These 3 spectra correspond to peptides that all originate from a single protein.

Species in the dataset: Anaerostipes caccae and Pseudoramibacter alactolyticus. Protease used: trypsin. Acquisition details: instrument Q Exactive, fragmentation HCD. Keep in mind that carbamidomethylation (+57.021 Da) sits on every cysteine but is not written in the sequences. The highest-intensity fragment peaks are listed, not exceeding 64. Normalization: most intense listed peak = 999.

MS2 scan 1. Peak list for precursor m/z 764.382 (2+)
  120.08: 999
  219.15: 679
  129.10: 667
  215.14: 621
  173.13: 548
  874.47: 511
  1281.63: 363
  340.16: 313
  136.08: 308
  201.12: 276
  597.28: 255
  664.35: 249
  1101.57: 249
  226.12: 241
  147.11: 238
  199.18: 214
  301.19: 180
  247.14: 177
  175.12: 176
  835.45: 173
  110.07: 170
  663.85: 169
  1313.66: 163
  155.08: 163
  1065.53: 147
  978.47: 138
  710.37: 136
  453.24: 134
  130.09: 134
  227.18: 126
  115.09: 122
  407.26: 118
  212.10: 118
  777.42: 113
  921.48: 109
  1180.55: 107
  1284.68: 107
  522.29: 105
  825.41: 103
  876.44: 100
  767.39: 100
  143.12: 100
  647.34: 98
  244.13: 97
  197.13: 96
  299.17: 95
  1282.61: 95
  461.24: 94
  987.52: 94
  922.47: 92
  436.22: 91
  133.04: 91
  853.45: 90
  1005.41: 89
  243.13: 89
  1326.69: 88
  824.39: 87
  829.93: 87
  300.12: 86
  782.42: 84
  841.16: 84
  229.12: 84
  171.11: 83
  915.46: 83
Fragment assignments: 120.08 is imm F; 219.15 is a2; 129.10 is y1-H2O; 1281.63 is y11; 147.11 is y1; 247.14 is b2; 835.45 is y7; 130.09 is y1-NH3; 407.26 is y3; 522.29 is y4
Assignment: FVTDTEAELDFIK (0.99)

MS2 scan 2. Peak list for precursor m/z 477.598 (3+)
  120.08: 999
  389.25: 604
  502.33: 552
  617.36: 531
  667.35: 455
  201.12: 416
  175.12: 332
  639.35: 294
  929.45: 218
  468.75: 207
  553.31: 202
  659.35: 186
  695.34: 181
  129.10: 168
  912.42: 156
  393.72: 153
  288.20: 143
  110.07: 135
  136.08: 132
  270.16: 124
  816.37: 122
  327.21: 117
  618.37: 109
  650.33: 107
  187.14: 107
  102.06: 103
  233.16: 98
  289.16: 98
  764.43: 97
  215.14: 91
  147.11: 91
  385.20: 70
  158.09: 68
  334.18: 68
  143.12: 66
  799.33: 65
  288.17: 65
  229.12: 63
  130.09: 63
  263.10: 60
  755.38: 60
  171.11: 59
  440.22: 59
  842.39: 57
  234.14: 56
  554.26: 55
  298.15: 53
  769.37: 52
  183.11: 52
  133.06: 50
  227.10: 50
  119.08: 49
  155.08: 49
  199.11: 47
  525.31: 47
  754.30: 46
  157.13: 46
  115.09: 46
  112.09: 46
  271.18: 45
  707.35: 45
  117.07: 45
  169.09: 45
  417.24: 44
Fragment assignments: 120.08 is imm F; 389.25 is y3; 502.33 is y4; 617.36 is y5; 667.35 is b6; 201.12 is int. DI-CO; 175.12 is y1; 929.45 is b8; 553.31 is b5; 659.35 is y11++; 912.42 is b8-NH3; 288.20 is y2; 327.21 is b3; 650.33 is b6-NH3; 187.14 is int. IT-CO; 102.06 is imm E; 764.43 is y6; 215.14 is int. IT; 158.09 is y1-NH3; 334.18 is b6++; 143.12 is a2; 229.12 is int. DI; 263.10 is int. FD; 171.11 is b2; 440.22 is int. GRPE; 227.10 is int. PE; 199.11 is int. PE-CO; 525.31 is a5; 112.09 is imm R-NH3; 271.18 is y2-NH3
Assignment: LGRPENFDITIR (0.99)

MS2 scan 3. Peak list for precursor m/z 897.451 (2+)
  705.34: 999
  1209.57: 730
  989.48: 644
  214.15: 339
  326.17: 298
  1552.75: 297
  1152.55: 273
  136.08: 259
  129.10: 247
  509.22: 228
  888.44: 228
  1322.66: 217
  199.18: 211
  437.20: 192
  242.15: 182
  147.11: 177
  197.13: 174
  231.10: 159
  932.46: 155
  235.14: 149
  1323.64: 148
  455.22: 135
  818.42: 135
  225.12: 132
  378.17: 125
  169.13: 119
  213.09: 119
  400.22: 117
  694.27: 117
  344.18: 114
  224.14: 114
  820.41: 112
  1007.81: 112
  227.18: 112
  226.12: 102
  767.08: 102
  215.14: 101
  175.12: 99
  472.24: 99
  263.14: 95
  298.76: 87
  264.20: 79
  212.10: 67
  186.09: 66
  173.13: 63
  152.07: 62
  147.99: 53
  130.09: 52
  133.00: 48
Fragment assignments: 705.34 is y6; 1209.57 is y11; 989.48 is y9; 214.15 is a2; 326.17 is b3-NH3; 1552.75 is y14; 1152.55 is y10; 136.08 is imm Y; 129.10 is y1-H2O; 509.22 is y4; 888.44 is precursor-H2O++; 1322.66 is y12; 242.15 is b2; 147.11 is y1; 197.13 is int. PV; 231.10 is int. TE; 932.46 is y8; 818.42 is y7; 225.12 is b2-NH3; 169.13 is int. PV-CO; 213.09 is int. TE-H2O; 344.18 is int. LTE; 224.14 is b2-H2O; 215.14 is int. LT; 472.24 is b4; 130.09 is y1-NH3
Assignment: QLTELGYGNLPVCMAK (0.99)

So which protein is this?
Formate--tetrahydrofolate ligase (fhs, B0MJ48, Anaerostipes caccae).

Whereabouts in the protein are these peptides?
FVTDTEAELDFIK (381-393), QLTELGYGNLPVCMAK (474-489), LGRPENFDITIR (501-512).

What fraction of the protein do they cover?
Out of 557 residues, 41; that is 7%.